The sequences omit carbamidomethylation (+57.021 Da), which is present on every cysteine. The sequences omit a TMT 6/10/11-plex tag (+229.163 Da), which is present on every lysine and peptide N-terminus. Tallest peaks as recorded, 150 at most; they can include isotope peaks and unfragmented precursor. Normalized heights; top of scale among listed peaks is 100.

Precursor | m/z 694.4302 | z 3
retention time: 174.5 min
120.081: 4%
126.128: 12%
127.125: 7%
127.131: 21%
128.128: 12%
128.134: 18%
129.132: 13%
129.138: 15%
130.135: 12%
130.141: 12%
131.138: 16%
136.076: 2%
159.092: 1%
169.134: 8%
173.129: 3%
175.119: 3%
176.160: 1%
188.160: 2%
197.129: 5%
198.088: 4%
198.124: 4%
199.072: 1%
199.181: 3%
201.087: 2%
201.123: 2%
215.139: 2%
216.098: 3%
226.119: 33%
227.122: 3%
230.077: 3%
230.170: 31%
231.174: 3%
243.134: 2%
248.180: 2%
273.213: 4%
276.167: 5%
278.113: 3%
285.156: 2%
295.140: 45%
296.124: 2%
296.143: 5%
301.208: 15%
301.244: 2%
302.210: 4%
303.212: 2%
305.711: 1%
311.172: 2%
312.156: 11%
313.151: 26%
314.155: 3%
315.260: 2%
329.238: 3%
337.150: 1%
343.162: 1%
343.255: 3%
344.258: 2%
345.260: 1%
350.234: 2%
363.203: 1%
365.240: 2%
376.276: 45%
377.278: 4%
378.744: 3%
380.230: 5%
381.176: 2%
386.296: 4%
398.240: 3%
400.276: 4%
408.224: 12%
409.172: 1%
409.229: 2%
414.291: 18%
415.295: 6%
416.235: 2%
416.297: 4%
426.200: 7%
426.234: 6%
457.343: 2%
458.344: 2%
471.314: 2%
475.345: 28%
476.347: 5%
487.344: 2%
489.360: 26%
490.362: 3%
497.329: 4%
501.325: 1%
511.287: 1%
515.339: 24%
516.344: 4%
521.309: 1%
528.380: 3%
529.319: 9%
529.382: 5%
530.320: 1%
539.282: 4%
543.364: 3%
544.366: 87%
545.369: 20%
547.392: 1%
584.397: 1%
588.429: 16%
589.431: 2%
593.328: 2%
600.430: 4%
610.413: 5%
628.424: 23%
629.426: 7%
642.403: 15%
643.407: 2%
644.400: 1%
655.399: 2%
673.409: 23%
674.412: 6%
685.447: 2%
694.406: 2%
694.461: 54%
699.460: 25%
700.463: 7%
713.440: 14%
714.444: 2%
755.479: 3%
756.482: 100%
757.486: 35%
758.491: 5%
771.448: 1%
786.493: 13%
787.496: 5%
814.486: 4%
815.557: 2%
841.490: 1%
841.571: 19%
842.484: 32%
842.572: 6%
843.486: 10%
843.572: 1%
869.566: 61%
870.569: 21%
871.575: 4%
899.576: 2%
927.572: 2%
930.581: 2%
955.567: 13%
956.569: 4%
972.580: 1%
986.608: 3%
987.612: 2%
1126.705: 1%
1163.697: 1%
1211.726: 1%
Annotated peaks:
y1 +K	376.276
y2 +I	489.360
y3 +V	588.429
y5 +NL	815.557
y6 +D	930.581
y8 +PV	1126.705
b1 +V	329.238
b2 +A	400.276
b3 +E	529.319
b4 +L	642.403
b5 +A	713.440
b6 +E	842.484
b7 +L	955.567
a1	301.244
a3	501.325
a5	685.447
a6	814.486
a7	927.572
tag ion	230.170
reporter	126.128
reporter	127.125
reporter	127.131
reporter	128.128
reporter	128.134
reporter	129.132
reporter	129.138
reporter	130.135
reporter	130.141
reporter	131.138
tag ion M+1	231.174
y1 M+1	377.278
y2 M+1	490.362
b3 M+1	530.320
y3 M+1	589.431
b4 M+1	643.407
b5 M+1	714.444
b6 M+1	843.486
b7 M+1	956.569
ID: VAELAELPVDNLVIK, 90%
Mods: only the fixed ones
Elemental formula: C90[13C]8H167N19[15N]2O27
Calculated monoisotopic mass: 2080.2549 Da
Precursor error: +6.6 ppm
Bonds covered: 12 of 14
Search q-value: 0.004
Neutral mass: 2080.269 Da
Order taken from the database: P8-V9, N11-L12

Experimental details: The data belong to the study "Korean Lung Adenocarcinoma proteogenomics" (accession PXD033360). The sample under study is from Homo sapiens. Recorded for this sample: material: lung tissue; clinical group: never-smoker lung adenocarcinoma without EGFR or ALK alteration; extract: tryptic peptides, high-pH reversed-phase fraction, global proteome; fraction: 22. Enzymatic digestion was performed using trypsin. The instrument in this experiment was Q Exactive; ions were fragmented by HCD.